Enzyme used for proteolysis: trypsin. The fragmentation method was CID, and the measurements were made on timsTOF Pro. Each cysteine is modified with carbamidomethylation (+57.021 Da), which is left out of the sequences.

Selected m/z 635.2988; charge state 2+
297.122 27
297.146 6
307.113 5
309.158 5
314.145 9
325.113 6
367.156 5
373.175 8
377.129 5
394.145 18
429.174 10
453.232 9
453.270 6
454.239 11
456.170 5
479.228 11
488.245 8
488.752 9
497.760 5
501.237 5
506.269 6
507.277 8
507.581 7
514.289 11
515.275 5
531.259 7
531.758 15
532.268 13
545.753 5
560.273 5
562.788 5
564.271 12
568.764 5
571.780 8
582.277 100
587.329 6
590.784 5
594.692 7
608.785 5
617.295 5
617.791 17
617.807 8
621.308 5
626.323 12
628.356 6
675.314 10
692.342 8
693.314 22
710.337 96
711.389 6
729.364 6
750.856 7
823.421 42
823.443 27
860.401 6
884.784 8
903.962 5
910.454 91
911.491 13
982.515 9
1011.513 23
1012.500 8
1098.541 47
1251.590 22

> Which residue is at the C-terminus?
Arginine (R).

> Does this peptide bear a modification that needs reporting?
The answer is no.

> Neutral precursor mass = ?
1268.583 Da [(m/z − 1.00728) × 2].

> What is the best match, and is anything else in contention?
GNSTSIQEMFR (prob. 99%)

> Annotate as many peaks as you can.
{"b5-H2O": 429.174, "y3": 453.232, "b6": 560.273, "y4-H2O": 564.271, "y4": 582.277, "y5-NH3": 693.314, "y5": 710.337, "y6": 823.421, "y7": 910.454, "y8": 1011.513, "y9": 1098.541}

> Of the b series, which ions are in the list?
b6.